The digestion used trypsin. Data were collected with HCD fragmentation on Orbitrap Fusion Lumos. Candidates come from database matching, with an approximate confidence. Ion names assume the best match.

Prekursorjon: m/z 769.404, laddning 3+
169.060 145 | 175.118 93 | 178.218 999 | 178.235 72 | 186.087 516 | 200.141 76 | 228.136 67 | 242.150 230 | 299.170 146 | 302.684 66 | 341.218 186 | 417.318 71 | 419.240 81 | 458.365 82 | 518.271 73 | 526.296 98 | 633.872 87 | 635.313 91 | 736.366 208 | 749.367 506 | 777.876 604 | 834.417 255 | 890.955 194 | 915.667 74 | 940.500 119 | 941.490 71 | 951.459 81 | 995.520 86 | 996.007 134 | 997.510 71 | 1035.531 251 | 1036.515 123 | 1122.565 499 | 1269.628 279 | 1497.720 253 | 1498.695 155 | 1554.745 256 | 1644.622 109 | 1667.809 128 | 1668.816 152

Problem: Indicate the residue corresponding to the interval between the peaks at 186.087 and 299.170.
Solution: Gap 113.083: leucine or isoleucine (L/I), residue mass 113.084.

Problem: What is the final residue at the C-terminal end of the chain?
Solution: Arginine, symbol R.

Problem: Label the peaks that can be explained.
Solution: [(175.118, "y_1"), (419.240, "y_3"), (736.366, "y_6"), (1035.531, "y_8"), (518.271, "y_8^2+"), (1122.565, "y_9"), (1269.628, "y_10"), (635.313, "y_10^2+"), (1497.720, "y_12"), (749.367, "y_12^2+"), (1554.745, "y_13"), (777.876, "y_13^2+"), (1667.809, "y_14"), (834.417, "y_14^2+"), (890.955, "y_15^2+"), (940.500, "y_16^2+"), (186.087, "b_2"), (299.170, "b_3"), (526.296, "b_5"), (995.520, "y_17-18^2+"), (996.007, "y_17-17^2+"), (169.060, "b_2-17"), (200.141, "int QV-28"), (228.136, "int QV"), (242.150, "int QI"), (341.218, "int IQV"), (1668.816, "y_14 isotope")]

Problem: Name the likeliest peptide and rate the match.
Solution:
1. GQIQVILGPMFSGK(gg)STELMR (99%)

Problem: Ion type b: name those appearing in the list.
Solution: b2, b3 and b5.

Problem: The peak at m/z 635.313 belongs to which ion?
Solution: That peak, m/z 635.313, is y_10^2+: the last 10 residues (FSGKSTELMR), charge 2+.

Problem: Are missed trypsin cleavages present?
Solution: There are none.

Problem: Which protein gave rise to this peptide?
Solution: Thymidine kinase, cytosolic (TK1, P04183), residues 19 to 38.